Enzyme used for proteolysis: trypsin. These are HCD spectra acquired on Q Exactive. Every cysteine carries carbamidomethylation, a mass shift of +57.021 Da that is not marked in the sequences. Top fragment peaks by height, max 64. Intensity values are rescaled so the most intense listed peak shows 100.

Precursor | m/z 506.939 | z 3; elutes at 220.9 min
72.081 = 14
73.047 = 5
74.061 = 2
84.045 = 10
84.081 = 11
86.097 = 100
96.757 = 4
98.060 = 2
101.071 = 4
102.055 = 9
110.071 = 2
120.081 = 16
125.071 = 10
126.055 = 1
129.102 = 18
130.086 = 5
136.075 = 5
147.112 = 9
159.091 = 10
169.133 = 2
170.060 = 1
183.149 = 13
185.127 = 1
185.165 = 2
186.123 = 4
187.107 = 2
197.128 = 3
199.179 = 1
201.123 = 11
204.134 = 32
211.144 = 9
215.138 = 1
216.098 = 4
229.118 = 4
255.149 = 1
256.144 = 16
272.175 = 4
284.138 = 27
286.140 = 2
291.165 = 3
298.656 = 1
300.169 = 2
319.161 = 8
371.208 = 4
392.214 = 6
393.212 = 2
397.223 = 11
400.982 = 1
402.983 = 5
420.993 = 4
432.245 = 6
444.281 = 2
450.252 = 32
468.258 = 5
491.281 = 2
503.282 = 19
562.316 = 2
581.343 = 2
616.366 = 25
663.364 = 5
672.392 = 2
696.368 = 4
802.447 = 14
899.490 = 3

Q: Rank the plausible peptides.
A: LGDISQIETAVTGSK
Certainty: 98%
Other possibilities: none close

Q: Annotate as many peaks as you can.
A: immonium V at 72.081; y1++ at 74.061; immonium E-H2O at 84.045; immonium K-NH3 at 84.081; immonium L/I at 86.097; immonium Q at 101.071; immonium E at 102.055; y1-H2O at 129.102; y1-NH3 at 130.086; y1 at 147.112; b3 at 286.140; y3 at 291.165; y4 at 392.214; y5 at 491.281; y6 at 562.316; y7 at 663.364
Likely co-fragmented peptide: IPWIAIDGK/2 at m/z 506.80, with y2 at 204.134; b2 at 211.144; y3 at 319.161; b3 at 397.223; y4 at 432.245; y5 at 503.282; b5 at 581.343; y6 at 616.366; y7 at 802.447; y8 at 899.490